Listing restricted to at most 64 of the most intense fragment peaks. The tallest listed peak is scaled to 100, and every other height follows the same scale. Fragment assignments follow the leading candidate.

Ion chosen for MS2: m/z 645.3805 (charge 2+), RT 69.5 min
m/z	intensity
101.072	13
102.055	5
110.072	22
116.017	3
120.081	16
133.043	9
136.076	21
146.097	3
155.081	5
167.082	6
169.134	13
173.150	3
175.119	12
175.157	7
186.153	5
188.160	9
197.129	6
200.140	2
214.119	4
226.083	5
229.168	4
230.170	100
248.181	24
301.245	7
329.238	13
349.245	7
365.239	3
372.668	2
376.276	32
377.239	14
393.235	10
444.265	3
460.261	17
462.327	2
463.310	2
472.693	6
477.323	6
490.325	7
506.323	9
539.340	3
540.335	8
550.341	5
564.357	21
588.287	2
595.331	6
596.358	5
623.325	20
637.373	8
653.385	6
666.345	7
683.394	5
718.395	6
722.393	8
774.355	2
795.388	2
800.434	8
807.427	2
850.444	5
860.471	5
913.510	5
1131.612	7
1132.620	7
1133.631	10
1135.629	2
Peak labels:
230.170	tag ion
376.276	y1
136.076	Y immonium
120.081	F immonium
377.239	b1
800.434	y5
637.373	y4
490.325	b2
349.245	a1
653.385	b3
913.510	y6
550.341	y3
462.327	a2
463.310	y2
Peptide: (+229.16)-FLYSSSK(+229.16) (99%)
PTMs: a TMT 6/10/11-plex tag on the N-terminus and a TMT 6/10/11-plex tag on K7 | Theoretical neutral mass: 1288.7433 Da | Precursor mass error: +2.5 ppm | Intensity explained: 39% | Backbone bonds with an ion: 6 of 6 | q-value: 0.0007 | Protein's organism: Felis catus | Neutral mass: 1288.746 Da

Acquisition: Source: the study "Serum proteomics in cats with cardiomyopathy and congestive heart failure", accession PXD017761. The sample analysed here came from Felis catus. Sample conditions: material: serum. Enzyme: trypsin. Analysis was carried out on Q Exactive.